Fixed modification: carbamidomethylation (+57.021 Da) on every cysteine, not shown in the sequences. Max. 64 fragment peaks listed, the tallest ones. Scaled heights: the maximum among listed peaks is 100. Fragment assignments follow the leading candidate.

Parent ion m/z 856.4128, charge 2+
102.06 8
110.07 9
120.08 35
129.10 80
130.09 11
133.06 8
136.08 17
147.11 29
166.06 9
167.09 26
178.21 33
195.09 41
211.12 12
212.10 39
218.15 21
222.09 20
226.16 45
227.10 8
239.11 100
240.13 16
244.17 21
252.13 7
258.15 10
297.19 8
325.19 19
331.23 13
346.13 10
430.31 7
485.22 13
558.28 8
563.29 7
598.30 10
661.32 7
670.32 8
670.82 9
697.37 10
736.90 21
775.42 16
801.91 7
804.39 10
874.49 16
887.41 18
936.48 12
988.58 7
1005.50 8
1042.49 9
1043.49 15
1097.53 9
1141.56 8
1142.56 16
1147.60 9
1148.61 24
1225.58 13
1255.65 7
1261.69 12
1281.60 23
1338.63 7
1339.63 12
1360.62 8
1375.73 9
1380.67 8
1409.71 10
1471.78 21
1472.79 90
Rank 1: not identified
Observed mass: 1710.811 Da

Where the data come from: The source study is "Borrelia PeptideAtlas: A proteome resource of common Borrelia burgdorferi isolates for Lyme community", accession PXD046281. The sample originates from Borreliella burgdorferi. Conditions of this sample: run type: fraction series; strain: B31-5A4; extract: total proteome, high pH reversed-phase fractionation; fraction: fraction 1.